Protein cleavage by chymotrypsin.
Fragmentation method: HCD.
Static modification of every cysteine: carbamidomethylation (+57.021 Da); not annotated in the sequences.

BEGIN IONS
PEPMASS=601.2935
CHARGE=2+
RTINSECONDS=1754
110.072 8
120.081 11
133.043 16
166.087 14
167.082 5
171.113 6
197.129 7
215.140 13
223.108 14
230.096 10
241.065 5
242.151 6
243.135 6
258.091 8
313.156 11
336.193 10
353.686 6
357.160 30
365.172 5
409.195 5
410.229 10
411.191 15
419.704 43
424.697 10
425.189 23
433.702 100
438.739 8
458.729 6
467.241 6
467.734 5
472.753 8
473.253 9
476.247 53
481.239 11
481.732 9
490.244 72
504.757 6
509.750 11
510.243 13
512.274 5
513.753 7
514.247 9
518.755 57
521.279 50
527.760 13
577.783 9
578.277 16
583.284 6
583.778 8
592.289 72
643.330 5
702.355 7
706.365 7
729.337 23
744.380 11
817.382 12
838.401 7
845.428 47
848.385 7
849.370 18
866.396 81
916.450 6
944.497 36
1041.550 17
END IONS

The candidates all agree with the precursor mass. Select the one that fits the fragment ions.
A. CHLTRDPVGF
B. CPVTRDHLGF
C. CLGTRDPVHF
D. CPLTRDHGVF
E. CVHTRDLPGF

Option: B; peptide: CPVTRDHLGF.

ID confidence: 99%
Fragment annotation: y1+ (166.087); y2+ (223.108); y3+ (336.193); y4+ (473.253); y6+ (744.380); y7+ (845.428); y8+ (944.497); y8++ (472.753); y9+ (1041.550); y9++ (521.279); b2+ (258.091); b3+ (357.160); b6+ (729.337); b6++ (365.172); b7+ (866.396); b7++ (433.702); b8++ (490.244); b9++ (518.755); y9-H2O++ (512.274); b7-H2O+ (848.385); b7-NH3+ (849.370); b7-H2O++ (424.697); b7-NH3++ (425.189); b8-H2O++ (481.239); b8-NH3++ (481.732); b9-H2O++ (509.750); b9-NH3++ (510.243); a1+ (133.043); a2+ (230.096); a7+ (838.401); prec-H2O++ (592.289); LG internal (171.113); PV internal (197.129); RDH internal (409.195); PVTRDH internal (706.365); imm H (110.072); imm F (120.081)